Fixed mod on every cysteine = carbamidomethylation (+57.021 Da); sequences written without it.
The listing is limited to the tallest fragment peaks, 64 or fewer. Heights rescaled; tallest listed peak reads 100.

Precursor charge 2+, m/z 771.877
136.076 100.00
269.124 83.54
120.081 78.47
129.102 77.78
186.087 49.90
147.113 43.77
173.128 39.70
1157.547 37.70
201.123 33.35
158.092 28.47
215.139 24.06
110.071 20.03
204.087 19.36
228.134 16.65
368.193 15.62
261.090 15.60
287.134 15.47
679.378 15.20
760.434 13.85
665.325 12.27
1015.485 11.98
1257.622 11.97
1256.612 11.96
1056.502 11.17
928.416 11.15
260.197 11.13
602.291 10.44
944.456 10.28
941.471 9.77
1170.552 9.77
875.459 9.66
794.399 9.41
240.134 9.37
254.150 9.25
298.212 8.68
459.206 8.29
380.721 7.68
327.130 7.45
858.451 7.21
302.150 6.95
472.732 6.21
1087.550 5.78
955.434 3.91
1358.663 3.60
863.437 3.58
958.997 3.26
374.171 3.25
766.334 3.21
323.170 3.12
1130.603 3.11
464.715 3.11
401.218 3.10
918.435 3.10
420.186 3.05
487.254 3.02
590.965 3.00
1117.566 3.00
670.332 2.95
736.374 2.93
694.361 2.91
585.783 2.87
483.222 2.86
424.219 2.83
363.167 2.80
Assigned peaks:
  120.081 imm F
  129.102 y1-H2O
  147.113 y1
  260.197 y2
  363.167 int(NFT)
  368.193 b4-H2O
  420.186 int(GNFT)
  487.254 b5
  679.378 y6
  794.399 y7
  941.471 y8
  1056.502 y9
  1157.547 y10
Best candidate: NGTITDFDGNFTIK, probability 99%
Modifications: none | Elemental formula: C68H103N17O24 | Theoretical neutral mass: 1541.7362 Da | Cleavages seen: 7 of 13 | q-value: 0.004 | Residues whose order the peaks leave open: N1-I4, G9-T12

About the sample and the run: The protein sample was treated with trypsin for digestion. Recorded on Q Exactive HF.